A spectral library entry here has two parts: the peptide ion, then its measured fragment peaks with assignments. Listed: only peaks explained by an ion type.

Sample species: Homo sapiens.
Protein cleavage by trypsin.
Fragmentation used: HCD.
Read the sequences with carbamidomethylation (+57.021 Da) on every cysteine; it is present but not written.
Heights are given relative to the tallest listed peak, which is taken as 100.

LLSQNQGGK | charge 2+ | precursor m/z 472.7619
(84.045,3) Imm-Q-NH3
(84.082,16) Imm-K-NH3
(86.097,100) Imm-L/I
(101.071,2) Imm-Q
(101.108,1) Imm-K
(129.103,15) y1-H2O+
(130.087,4) y1-NH3+
(147.113,8) y1+
(173.129,1) int LS-CO
(186.124,2) y2-H2O+
(199.181,61) a2+
(201.124,2) int LS
(204.135,2) y2+
(215.114,1) int QN-CO
(216.098,5) int SQ
(227.176,15) b2+
(243.109,2) int QN
(261.156,6) y3+
(314.209,1) b3+
(351.166,1) y7-NH3++
(359.680,1) y7++
(372.187,3) y4-NH3+
(389.216,4) y4+
(407.216,1) y8-H2O++
(458.200,1) int SQNQ
(463.758,1) parent-H2O++
(486.229,2) y5-NH3+
(503.259,10) y5+
(614.288,3) y6-NH3+
(631.319,3) y6+
(700.338,2) y7-H2O+
(701.323,3) y7-NH3+
(718.349,38) y7+
(831.435,4) y8+
Confidence: 0.99

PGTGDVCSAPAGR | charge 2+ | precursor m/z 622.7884
(112.088,10) Imm-R-NH3
(127.087,15) a2+
(155.082,51) b2+
(158.092,5) y1-NH3+
(159.077,9) int GT
(175.119,49) y1+
(228.135,4) a3+
(232.140,8) y2+
(256.130,24) b3+
(274.104,10) int TGD
(295.140,5) b4-H2O+
(303.178,5) y3+
(313.151,11) b4+
(331.127,7) int GTGD
(383.209,9) y4-NH3+
(400.231,62) y4+
(410.167,29) b5-H2O+
(428.178,58) b5+
(471.269,21) y5+
(499.252,8) a6+
(509.240,7) b6-H2O+
(527.245,4) b6+
(558.301,50) y6+
(613.784,48) parent-H2O++
(718.332,100) y7+
(817.400,63) y8+
(932.426,15) y9+
(989.448,33) y10+
(1090.498,21) y11+
(1147.517,33) y12+
Confidence: 0.99

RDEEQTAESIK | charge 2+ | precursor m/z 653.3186
(101.108,4) Imm-K
(102.056,14) Imm-E
(129.103,58) y1-H2O+
(130.087,54) y1-NH3+
(147.113,100) y1+
(201.088,6) int AE
(260.197,25) y2+
(272.136,9) b2+
(347.230,36) y3+
(371.162,14) b6-H2O++
(380.168,9) b6++
(401.177,6) b3+
(406.681,27) b7-H2O++
(415.685,9) b7++
(471.204,8) b8-H2O++
(476.271,8) y4+
(480.209,10) b8++
(514.720,8) b9-H2O++
(523.723,9) b9++
(530.223,10) b4+
(547.310,5) y5+
(644.313,36) parent-H2O++
(644.808,44) parent-NH3++
(658.280,16) b5+
(741.317,6) b6-H2O+
(759.326,19) b6+
(802.374,4) a7+
(830.366,25) b7+
(959.410,47) b8+
(1018.446,7) a9+
(1028.427,26) b9-H2O+
(1046.441,50) b9+
(1131.529,26) a10+
(1159.523,28) b10+
Confidence: 0.99